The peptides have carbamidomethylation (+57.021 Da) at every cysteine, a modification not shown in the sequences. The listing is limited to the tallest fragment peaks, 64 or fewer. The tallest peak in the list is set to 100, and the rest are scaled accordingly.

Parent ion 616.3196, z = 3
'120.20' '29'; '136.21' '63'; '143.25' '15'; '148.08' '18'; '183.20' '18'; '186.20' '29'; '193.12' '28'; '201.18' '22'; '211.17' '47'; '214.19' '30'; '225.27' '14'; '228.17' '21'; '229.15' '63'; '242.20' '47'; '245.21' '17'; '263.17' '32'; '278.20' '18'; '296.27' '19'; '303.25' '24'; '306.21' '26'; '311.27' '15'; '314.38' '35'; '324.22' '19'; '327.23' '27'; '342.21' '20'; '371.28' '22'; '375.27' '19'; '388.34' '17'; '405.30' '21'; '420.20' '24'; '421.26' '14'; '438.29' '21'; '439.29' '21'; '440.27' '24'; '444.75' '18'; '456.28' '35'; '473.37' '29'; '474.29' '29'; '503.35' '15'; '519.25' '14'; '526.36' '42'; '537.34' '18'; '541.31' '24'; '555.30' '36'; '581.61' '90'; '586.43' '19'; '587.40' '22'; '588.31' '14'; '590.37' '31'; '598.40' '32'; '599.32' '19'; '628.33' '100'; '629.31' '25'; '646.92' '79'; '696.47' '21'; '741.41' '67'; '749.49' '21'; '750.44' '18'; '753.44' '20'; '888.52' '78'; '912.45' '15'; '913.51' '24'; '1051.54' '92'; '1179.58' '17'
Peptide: [Acetyl]-EGLNVLQYFISTHGAR
Confidence: medium
Lower-ranked matches: none
Observed mass: 1845.937 Da
Marked peaks: 120.20 = F immonium; 136.21 = Y immonium; 201.18 = a(2); 228.17 = y(2)-H2O; 229.15 = b(2); 303.25 = y(3); 324.22 = b(3)-H2O; 342.21 = b(3); 371.28 = y(7) 2+; 438.29 = b(4)-H2O; 439.29 = b(4)-NH3; 440.27 = y(4); 444.75 = y(8) 2+; 456.28 = b(4); 526.36 = y(9) 2+; 537.34 = b(5)-H2O; 541.31 = y(5); 555.30 = b(5); 590.37 = y(10) 2+; 628.33 = y(6); 629.31 = y(6) iso1; 646.92 = y(11) 2+; 696.47 = y(12) 2+; 741.41 = y(7); 753.44 = y(13) 2+; 888.52 = y(8); 1051.54 = y(9); 1179.58 = y(10)

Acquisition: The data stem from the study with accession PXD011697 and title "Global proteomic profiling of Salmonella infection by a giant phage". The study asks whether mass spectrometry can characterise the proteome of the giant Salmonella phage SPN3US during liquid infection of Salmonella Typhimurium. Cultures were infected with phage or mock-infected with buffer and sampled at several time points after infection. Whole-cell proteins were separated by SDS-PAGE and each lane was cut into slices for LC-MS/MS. Experimental condition: organism: Salmonella enterica serovar Typhimurium; material: cells; medium: M9CA medium with glucose. Proteins were subjected to digestion with trypsin. The instrument in this experiment was Orbitrap Fusion Lumos. Fragment masses are of low resolution, good to about 0.5 m/z.